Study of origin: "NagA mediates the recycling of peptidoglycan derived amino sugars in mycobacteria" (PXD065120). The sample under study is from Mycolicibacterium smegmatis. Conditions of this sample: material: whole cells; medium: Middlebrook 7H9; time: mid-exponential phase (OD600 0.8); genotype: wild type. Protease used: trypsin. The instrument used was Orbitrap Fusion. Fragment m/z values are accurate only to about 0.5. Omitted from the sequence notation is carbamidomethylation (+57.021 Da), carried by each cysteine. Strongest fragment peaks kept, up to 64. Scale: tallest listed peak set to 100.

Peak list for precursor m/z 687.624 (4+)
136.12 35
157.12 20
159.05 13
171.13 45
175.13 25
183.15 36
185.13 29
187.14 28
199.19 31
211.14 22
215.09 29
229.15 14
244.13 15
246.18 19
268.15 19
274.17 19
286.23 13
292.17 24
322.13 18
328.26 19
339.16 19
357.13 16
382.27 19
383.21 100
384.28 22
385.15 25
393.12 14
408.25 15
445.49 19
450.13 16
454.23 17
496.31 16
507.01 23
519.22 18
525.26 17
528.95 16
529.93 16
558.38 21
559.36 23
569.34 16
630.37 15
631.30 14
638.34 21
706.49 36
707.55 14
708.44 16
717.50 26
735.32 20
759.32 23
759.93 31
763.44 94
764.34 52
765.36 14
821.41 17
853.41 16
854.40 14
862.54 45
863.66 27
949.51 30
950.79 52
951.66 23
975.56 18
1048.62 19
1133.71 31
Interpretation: VVSAYQSLPIGDPSAEGTLVGPLIHAR, 99%
Modifications: none
Formula: C123H199N33O38
Calculated monoisotopic mass: 2746.4654 Da
Share of listed intensity explained: 52%
Backbone bonds with an ion: 15 of 26
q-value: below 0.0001
Neutral mass: 2746.467 Da
Order not fixed by the main ion series: Y5-S7, P9-D12, P13-E16, G17-T18, P22-L23
Explained peaks: [(383.21, "y3"), (763.44, "y7"), (764.34, "y7 isotope"), (950.79, "y19++"), (862.54, "y8"), (171.13, "a2"), (706.49, "y6"), (136.12, "Y immonium"), (1133.71, "y11"), (199.19, "b2"), (863.66, "y8 isotope"), (175.13, "y1"), (759.32, "y15++"), (384.28, "y3 isotope"), (157.12, "y1-H2O"), (735.32, "b7"), (246.18, "y2"), (382.27, "y7++"), (268.15, "b3-H2O"), (975.56, "y9"), (357.13, "b4"), (496.31, "y4"), (630.37, "b6-H2O"), (229.15, "y2-NH3"), (707.55, "y6 isotope"), (286.23, "b3")]